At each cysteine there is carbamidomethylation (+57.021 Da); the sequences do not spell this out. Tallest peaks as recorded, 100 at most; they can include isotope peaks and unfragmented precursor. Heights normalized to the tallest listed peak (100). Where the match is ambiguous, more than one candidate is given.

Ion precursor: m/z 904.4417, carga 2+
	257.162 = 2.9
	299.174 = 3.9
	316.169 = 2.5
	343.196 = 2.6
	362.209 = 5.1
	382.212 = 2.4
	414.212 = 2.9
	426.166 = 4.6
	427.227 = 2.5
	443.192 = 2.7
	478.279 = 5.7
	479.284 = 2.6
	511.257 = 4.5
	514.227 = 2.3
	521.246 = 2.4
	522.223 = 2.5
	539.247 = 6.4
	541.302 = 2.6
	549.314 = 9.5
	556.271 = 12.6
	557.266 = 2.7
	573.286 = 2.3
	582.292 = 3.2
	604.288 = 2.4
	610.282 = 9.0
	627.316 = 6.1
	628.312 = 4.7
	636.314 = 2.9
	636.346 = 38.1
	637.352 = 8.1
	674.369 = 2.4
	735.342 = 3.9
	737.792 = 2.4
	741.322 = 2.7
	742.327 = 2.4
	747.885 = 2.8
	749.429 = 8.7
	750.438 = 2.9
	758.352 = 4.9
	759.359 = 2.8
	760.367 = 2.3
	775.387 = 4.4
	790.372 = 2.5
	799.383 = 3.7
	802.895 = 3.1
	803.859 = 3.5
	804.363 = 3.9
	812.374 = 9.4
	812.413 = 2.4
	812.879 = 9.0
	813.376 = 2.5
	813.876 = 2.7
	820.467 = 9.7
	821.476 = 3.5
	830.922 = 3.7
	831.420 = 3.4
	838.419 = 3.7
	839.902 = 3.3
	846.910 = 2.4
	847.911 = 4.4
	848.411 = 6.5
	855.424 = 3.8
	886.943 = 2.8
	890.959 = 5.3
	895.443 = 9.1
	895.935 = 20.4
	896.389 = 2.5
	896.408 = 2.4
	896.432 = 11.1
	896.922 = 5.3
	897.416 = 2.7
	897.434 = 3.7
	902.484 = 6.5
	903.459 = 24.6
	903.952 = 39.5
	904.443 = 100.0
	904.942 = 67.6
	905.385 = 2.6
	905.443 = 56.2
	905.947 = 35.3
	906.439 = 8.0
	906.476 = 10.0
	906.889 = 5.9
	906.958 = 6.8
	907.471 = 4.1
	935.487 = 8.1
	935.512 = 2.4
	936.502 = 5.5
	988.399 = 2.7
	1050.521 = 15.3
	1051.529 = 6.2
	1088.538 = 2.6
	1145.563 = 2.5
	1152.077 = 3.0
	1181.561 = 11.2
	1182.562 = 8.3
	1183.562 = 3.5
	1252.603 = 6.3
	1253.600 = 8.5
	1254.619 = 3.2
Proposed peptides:
#1 LAQNEAMDDAISAGFVR, very strong
Modified residues: none; Formula: C76H122N22O27S; Matched intensity: 31%; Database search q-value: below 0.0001; Protein: Spermatogenesis-associated protein 1 C-terminal domain-containing protein (EDS130_LOCUS9374, A0A813Z2K9); Neutral mass: 1806.869 Da; Order not shown by the fragments: L1-A2, Q3-N4, G14-R17
Peak labels:
mz,ion
257.162,y2-NH3
343.196,internal AISA
427.227,b4
443.192,internal AQNE
478.279,y4
479.284,y4 isotope
539.247,b5-NH3
549.314,y5
556.271,b5
610.282,b6-NH3
627.316,b6
636.346,y6
637.352,y6 isotope
741.322,b7-NH3
742.327,b7-NH3 isotope
749.429,y7
750.438,y7 isotope
758.352,b7
759.359,b7 isotope
760.367,b7 2nd isotope
803.859,y15-NH3++
804.363,y15-NH3++ isotope
812.374,y15++
812.879,y15++ isotope
813.376,y15++ 2nd isotope
813.876,y15++ 3rd isotope
820.467,y8
821.476,y8 isotope
935.487,y9
988.399,b9
1050.521,y10
1051.529,y10 isotope
1181.561,y11
1182.562,y11 isotope
1183.562,y11 2nd isotope
1252.603,y12
1253.600,y12 isotope

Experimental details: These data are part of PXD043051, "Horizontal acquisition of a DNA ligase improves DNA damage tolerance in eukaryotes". The sample was obtained from Adineta vaga. Digest: trypsin. MS instrument: timsTOF Pro.